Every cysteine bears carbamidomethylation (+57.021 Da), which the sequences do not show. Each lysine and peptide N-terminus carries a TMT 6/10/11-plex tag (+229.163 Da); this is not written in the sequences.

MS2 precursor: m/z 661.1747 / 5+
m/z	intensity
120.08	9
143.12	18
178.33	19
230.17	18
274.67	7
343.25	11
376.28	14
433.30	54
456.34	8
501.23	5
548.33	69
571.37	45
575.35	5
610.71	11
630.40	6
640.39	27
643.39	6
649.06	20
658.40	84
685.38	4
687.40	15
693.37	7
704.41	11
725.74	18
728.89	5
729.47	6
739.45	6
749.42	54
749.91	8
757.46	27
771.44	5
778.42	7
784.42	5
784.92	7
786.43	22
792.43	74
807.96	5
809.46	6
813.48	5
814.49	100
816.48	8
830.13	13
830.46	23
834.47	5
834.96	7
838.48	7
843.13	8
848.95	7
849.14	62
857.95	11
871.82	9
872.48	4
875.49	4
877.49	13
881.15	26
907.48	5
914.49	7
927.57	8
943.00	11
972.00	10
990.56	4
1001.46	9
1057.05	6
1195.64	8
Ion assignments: y1 +K 376.28, y2 +G 433.30, y3 +N[Deamidated] 548.33, y3 2+ 274.67, y6 +SEL 877.49, y7 +I 990.56, y12 3+ 610.71, y13 3+ +D 649.06, y14 3+ +D 687.40, y15 3+ +D 725.74, y16 3+ +A 749.42, y17 3+ +E 792.43, y18 3+ +I 830.13, y19 3+ +G 849.14, b1 +I 343.25, b2 +L 456.34, b3 +D 571.37, b4 +S 658.40, b5 +V 757.46, b6 +G 814.49, b7 +I 927.57, b17 3+ 771.44, b20 3+ +ISE 881.15, b4-H2O 640.39, b5-H2O 739.45, a4 630.40, a5 729.47, cleaved tag 230.17, y18 3+ 13C 830.46
Proposed peptides:
1) ILDSVGIEADDDRLNKVISELN[Deamidated]GK | almost certain, 99%
Modified residues: deamidation on N22 | Formula: C135[13C]12H248N33[15N]3O48 | Calculated monoisotopic mass: 3300.8385 Da | Mass error: -0.4 ppm | Explained intensity: 75% | Protein: Large ribosomal subunit protein P2 (RPLP2, P05387) | Residues: 26-49 | Protein's organism: Homo sapiens

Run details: Taxonomy: Homo sapiens. The sample: material: cultured cells. The digesting enzyme was trypsin. MS/MS on Orbitrap Fusion Lumos, fragmentation by HCD.